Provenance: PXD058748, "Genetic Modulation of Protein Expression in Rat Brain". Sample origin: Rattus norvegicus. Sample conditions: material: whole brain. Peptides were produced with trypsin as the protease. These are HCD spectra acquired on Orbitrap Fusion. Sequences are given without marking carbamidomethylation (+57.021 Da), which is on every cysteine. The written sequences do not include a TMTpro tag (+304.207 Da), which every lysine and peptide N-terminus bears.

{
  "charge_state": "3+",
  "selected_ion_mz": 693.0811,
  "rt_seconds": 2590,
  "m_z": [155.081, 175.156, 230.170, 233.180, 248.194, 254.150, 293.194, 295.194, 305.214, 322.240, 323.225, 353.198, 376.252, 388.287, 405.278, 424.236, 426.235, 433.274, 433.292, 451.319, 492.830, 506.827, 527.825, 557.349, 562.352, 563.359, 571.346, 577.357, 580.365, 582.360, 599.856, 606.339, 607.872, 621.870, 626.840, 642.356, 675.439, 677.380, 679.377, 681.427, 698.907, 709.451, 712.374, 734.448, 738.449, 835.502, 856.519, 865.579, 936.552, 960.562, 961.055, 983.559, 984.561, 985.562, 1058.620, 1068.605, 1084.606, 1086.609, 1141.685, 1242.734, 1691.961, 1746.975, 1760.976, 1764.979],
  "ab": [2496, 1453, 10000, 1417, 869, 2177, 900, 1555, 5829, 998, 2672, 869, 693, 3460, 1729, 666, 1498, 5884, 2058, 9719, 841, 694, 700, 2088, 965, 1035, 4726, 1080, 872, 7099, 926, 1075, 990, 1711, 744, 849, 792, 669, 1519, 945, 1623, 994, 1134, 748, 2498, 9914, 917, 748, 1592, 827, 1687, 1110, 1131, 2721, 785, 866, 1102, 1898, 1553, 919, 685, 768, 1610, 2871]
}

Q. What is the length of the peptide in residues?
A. It has 10 residues.

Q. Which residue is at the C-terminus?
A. Residue: lysine (K).

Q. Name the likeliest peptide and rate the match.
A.
1. QKFETPGVMK (prob. 99%)

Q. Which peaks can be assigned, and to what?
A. y1 (451.319), y2 (582.360), y3 (681.427), y4 (738.449), y5 (835.502), y6 (936.552), b1 (433.274), b2 (865.579), b2^2 (433.292), b3^2 (506.827), b4 (1141.685), b4^2 (571.346), b5 (1242.734), b5^2 (621.870), b7^2 (698.907), a1 (405.278), internal PG (155.081), internal PGV (254.150), intact tag (305.214)

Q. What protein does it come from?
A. 2-oxoglutarate dehydrogenase-like, mitochondrial (Ogdhl, D3ZQD3), residues 223 to 232.

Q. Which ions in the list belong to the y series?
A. y1, y2, y3, y4, y5 and y6.